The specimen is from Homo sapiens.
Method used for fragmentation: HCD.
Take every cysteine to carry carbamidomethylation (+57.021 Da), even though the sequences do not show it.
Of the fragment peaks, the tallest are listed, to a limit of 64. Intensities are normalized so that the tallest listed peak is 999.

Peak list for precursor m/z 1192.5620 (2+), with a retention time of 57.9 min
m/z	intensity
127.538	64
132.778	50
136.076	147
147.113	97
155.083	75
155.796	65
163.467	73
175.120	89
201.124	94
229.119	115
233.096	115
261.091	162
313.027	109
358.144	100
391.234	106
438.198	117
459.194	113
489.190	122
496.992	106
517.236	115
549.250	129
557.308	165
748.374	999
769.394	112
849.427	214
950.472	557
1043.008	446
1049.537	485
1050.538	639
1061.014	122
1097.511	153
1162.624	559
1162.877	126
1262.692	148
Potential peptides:
1) M[Oxidation]LAGCGAGTCQVIVTTPMEMLK | probable, 90%
PTMs: oxidation on M1
Elemental formula: C98H170N26O32S5
Precursor mass error: +0.7 ppm
Protein: Mitochondrial glutamate carrier 1 (SLC25A22, Q9H936)
Protein's organism: Homo sapiens
Observed mass: 2383.109 Da
Fragment annotation: 748.374 y_6, 1162.624 y_10, 950.472 y_8, 1049.537 y_9, 849.427 y_7, 261.091 internal-ME, 233.096 internal-ME-CO, 459.194 internal-TPME, 391.234 y_3, 358.144 internal-PME, 147.113 y_1, 201.124 internal-VT